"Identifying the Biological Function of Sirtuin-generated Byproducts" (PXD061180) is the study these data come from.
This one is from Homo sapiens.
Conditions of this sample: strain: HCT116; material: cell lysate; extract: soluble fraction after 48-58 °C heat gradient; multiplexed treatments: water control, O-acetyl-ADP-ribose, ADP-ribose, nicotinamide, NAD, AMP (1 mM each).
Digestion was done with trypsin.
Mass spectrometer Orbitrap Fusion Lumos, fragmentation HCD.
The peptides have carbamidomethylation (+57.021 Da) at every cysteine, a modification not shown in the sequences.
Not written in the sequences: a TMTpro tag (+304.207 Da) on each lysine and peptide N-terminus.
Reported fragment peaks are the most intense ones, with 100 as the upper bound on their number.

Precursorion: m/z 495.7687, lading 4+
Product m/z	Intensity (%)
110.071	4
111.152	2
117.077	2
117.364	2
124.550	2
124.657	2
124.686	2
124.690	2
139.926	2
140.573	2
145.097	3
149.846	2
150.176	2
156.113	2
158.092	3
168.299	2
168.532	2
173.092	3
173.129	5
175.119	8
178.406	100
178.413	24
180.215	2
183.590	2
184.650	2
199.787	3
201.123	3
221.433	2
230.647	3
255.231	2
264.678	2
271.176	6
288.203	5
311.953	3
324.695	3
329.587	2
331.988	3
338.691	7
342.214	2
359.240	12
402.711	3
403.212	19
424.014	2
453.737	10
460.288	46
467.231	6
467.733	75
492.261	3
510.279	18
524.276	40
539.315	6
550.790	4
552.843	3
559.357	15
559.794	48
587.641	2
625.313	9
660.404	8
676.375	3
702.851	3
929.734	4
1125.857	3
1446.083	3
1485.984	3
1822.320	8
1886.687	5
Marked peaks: immonium H (110.07), internal-AT-CO (145.10), y1-NH3 (158.09), internal-AT (173.09), internal-TV-CO (173.13), y1 (175.12), internal-TV (201.12), y4 2+ (230.65), y2-NH3 (271.18), y2 (288.20), b3 2+ (338.69), y3-NH3 (342.21), y3 (359.24), b4 2+ (403.21), y4 (460.29), b5 2+ (467.73), b6 2+ (524.28), b2 (539.32), b7-H2O 2+ (550.79), y5 (559.36), b7 2+ (559.79), b8 2+ (625.31), y6 (660.40), b3 (676.38)
Call: FSHEEIAMATVTALR
Assignment confidence: 99%
Next best: nothing close
Calculated mass: 1979.0471 Da
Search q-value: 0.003
Protein match: Fructose-bisphosphate aldolase A (ALDOA, P04075)
Location: 244-258
Organism: Homo sapiens